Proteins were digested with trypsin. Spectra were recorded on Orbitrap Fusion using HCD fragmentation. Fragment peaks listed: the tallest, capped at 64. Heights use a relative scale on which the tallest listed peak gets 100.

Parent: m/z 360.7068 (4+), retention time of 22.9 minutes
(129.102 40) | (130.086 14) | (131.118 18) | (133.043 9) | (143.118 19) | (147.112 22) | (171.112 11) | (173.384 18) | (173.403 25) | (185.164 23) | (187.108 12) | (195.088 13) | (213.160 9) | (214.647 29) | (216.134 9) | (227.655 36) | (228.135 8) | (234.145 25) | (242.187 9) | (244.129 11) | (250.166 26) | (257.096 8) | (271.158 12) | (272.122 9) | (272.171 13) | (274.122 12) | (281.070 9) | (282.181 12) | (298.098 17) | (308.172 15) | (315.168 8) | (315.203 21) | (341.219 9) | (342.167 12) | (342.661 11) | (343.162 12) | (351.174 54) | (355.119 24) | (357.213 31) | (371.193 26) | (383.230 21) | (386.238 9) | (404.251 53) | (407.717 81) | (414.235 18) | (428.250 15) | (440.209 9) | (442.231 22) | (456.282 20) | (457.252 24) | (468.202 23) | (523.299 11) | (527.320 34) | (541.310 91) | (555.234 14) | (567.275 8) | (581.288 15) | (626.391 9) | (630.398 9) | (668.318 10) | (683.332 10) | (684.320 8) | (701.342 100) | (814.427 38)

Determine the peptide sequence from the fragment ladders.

The precursor has m/z 360.7068 and charge 4+, which gives a neutral mass of 1438.798 Da.

y ladder, starting at 19.018 for water plus a proton, read from the C-terminus:
y1 147.112: +128.094 = K
y2 234.145: +87.033 = S
y4 404.251: +170.106 = a gap that fits A + V, or G + L/I (order open)
y5 541.310: +137.059 = H
y6 701.342: +160.032 = C(+57.02)
y7 814.427: +113.085 = L/I
Step from the last y ion to MH+: 625.38 = a gap, left open

The b series is read from the N-terminus and starts from a proton (1.007):
b2 242.187: +241.180 = a gap that fits K + L/I (order open)
b3 357.213: +115.026 = D
b4 456.282: +99.069 = V
b5 527.320: +71.038 = A
b6 626.391: +99.071 = V

What the steps support is <241.180>DVAVLC[+57.0215]H<170.106>SK; they leave the rest open. Any L could be I.

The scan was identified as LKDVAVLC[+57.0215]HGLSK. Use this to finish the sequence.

- LK: calculated 241.179, observed 241.180
- GL: calculated 170.106, observed 170.106
Peptide mass: 1438.797 Da (calculated).

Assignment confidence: 99%
Fragment assignments:
m/z 129.102: y1-H2O
m/z 130.086: y1-NH3
m/z 133.043: immonium C(cam)
m/z 143.118: internal VA-CO
m/z 147.112: y1
m/z 171.112: internal VA
m/z 185.164: internal VL-CO
m/z 195.088: internal HG
m/z 213.160: internal VL
m/z 216.134: y2-H2O
m/z 234.145: y2
m/z 242.187: b2
m/z 244.129: internal KD
m/z 271.158: y5^2
m/z 274.122: internal LC[+57.0215]
m/z 298.098: internal C[+57.0215]H
m/z 308.172: internal HGL
m/z 342.167: y6-H2O^2
m/z 342.661: y6-NH3^2
m/z 351.174: y6^2
m/z 355.119: internal C[+57.0215]HG
m/z 357.213: b3
m/z 386.238: y4-H2O
m/z 404.251: y4
m/z 407.717: y7^2
m/z 414.235: internal KDVA
m/z 456.282: b4
m/z 457.252: y8^2
m/z 468.202: internal LC[+57.0215]HG
m/z 523.299: y5-H2O
m/z 527.320: b5
m/z 541.310: y5
m/z 626.391: b6
m/z 683.332: y6-H2O
m/z 684.320: y6-NH3
m/z 701.342: y6
m/z 814.427: y7